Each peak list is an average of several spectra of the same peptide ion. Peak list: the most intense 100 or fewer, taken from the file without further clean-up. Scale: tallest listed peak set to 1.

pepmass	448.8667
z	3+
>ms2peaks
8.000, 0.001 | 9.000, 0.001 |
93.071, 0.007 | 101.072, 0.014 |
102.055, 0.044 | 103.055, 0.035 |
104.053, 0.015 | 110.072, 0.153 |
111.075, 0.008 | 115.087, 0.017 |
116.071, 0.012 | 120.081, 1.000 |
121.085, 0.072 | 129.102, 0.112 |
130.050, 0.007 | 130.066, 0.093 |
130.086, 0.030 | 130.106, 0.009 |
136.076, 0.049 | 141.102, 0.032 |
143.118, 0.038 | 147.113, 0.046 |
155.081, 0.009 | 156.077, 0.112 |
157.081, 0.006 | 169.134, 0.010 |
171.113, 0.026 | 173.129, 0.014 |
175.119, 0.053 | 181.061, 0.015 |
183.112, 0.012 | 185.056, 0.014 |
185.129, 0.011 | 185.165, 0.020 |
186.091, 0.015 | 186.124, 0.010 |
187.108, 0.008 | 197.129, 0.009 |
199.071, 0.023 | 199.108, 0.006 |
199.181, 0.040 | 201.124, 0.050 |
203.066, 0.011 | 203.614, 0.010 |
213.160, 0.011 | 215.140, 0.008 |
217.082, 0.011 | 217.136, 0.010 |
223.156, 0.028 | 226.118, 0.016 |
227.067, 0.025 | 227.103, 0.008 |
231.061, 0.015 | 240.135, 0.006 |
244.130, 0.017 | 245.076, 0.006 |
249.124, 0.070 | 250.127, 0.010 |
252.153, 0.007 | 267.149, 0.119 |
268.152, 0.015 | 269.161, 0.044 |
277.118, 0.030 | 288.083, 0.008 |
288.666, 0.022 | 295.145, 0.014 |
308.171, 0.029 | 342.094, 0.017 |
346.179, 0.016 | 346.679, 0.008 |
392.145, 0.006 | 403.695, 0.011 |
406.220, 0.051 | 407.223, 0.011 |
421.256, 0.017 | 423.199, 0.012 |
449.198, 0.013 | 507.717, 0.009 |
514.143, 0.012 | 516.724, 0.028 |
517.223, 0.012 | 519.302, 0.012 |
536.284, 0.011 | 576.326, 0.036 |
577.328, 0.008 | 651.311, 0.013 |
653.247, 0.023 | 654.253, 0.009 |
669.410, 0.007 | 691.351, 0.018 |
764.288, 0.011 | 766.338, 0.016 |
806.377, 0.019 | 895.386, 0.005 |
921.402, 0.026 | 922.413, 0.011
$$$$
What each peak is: 102.055: imm E, 110.072: imm H, 111.075: imm H isotope, 120.081: imm F, 121.085: imm F isotope, 143.118: internal GL-CO, 156.077: y(1)+, 157.081: y(1)+ isotope, 171.113: internal GL, 203.066: internal DD-CO, 203.614: y(3)++, 217.082: internal ED-CO, 227.067: internal ED-H2O, 231.061: internal DD, 245.076: internal ED, 249.124: internal FE-CO, 250.127: internal FE-CO isotope, 267.149: a(2)+, 268.152: a(2)+ isotope, 269.161: y(2)+, 277.118: internal FE, 288.083: internal DDG, 288.666: y(5)++, 295.145: b(2)+, 308.171: internal GLH, 346.179: y(6)++, 346.679: y(6)++ isotope, 392.145: internal FED, 403.695: y(7)++, 406.220: y(3)+, 407.223: y(3)+ isotope, 421.256: internal GLHI, 423.199: internal DGLH, 516.724: y(9)-H2O++, 517.223: y(9)-H2O++ isotope, 519.302: y(4)+, 576.326: y(5)+, 577.328: y(5)+ isotope, 691.351: y(6)+, 806.377: y(7)+, 921.402: y(8)+, 922.413: y(8)+ isotope
Matches:
* FFEDDDGLHIH [0.99]
Species: Escherichia coli
Order taken from the database: none

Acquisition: Sample organism: Escherichia coli. Note that fragmentation was by HCD.